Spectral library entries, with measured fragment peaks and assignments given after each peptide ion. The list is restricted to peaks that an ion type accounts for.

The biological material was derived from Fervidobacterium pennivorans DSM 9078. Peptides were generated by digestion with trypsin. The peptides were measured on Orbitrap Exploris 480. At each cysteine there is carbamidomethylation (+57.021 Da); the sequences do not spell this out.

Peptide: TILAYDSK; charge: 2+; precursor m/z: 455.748
mass 129.102 | i 21 | id y1-H2O+
mass 130.086 | i 5 | id y1-NH3+
mass 136.075 | i 47 | id Y immonium
mass 147.112 | i 10 | id y1+
mass 157.133 | i 6 | id int LA-CO
mass 185.129 | i 7 | id int LA
mass 187.144 | i 100 | id a2+
mass 197.129 | i 3 | id b2-H2O+
mass 207.112 | i 4 | id int AY-CO
mass 215.139 | i 19 | id b2+
mass 216.134 | i 5 | id y2-H2O+
mass 234.145 | i 26 | id y2+
mass 235.108 | i 2 | id int AY
mass 279.097 | i 4 | id int YD
mass 331.160 | i 2 | id y3-H2O+
mass 348.190 | i 2 | id int LAY
mass 349.171 | i 11 | id y3+
mass 350.133 | i 3 | id int AYD
mass 366.129 | i 2 | id int YDS
mass 463.217 | i 3 | id int LAYD
mass 512.234 | i 11 | id y4+
mass 583.271 | i 15 | id y5+
mass 678.351 | i 4 | id y6-H2O+
mass 696.355 | i 32 | id y6+
Reliability: 0.99

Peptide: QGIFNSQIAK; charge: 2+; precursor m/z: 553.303
mass 120.081 | i 100 | id F immonium
mass 129.102 | i 78 | id y1-H2O+
mass 130.086 | i 24 | id y1-NH3+
mass 143.118 | i 50 | id int GI-CO
mass 147.113 | i 45 | id y1+
mass 158.092 | i 7 | id a2+
mass 168.077 | i 20 | id b2-H2O+
mass 169.061 | i 8 | id b2-NH3+
mass 171.113 | i 34 | id int GI
mass 186.087 | i 28 | id b2+
mass 200.139 | i 7 | id y2-H2O+
mass 201.123 | i 7 | id y2-NH3+
mass 216.098 | i 11 | id int SQ
mass 218.150 | i 38 | id y2+
mass 262.118 | i 10 | id int FN
mass 281.162 | i 5 | id b3-H2O+
mass 282.144 | i 9 | id b3-NH3+
mass 299.171 | i 16 | id b3+
mass 329.182 | i 8 | id int SQI
mass 330.141 | i 9 | id int NSQ
mass 331.234 | i 14 | id y3+
mass 477.210 | i 5 | id int FNSQ
mass 544.295 | i 27 | id prec-H2O++
mass 546.325 | i 25 | id y5+
mass 643.340 | i 11 | id y6-NH3+
mass 660.367 | i 35 | id y6+
mass 757.362 | i 21 | id b7-H2O+
mass 790.412 | i 8 | id y7-NH3+
mass 807.435 | i 47 | id y7+
mass 870.449 | i 14 | id b8-H2O+
mass 920.521 | i 11 | id y8+
mass 941.486 | i 5 | id b9-H2O+
mass 977.542 | i 10 | id y9+
Reliability: 0.99

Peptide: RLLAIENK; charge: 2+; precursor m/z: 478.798
mass 129.102 | i 100 | id y1-H2O+
mass 130.086 | i 20 | id y1-NH3+
mass 147.113 | i 33 | id y1+
mass 244.131 | i 4 | id y2-NH3+
mass 261.156 | i 10 | id y2+
mass 454.313 | i 10 | id b4+
mass 539.403 | i 8 | id a5+
mass 567.398 | i 12 | id b5+
mass 810.484 | i 8 | id b7+
Reliability: 0.95

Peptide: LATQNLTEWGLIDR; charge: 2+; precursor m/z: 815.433
mass 157.133 | i 17 | id a2+
mass 175.119 | i 38 | id y1+
mass 185.128 | i 27 | id b2+
mass 290.146 | i 11 | id y2+
mass 403.231 | i 10 | id y3+
mass 573.336 | i 32 | id y5+
mass 759.414 | i 45 | id y6+
mass 888.457 | i 38 | id y7+
mass 989.504 | i 100 | id y8+
mass 1102.589 | i 38 | id y9+
mass 1199.604 | i 13 | id y10-NH3+
mass 1216.633 | i 62 | id y10+
mass 1344.700 | i 12 | id y11+
Reliability: 0.99

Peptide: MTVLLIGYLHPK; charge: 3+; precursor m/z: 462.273
mass 129.102 | i 100 | id y1-H2O+
mass 130.086 | i 11 | id y1-NH3+
mass 136.076 | i 28 | id Y immonium
mass 147.113 | i 18 | id y1+
mass 205.101 | i 15 | id a2+
mass 215.085 | i 13 | id b2-H2O+
mass 233.096 | i 10 | id b2+
mass 244.166 | i 24 | id y2+
mass 332.165 | i 18 | id b3+
mass 381.227 | i 13 | id y3+
mass 445.248 | i 10 | id b4+
mass 494.308 | i 9 | id y4+
mass 657.369 | i 9 | id y5+
mass 714.393 | i 56 | id y6+
mass 827.479 | i 24 | id y7+
mass 940.565 | i 12 | id y8+
Reliability: 0.99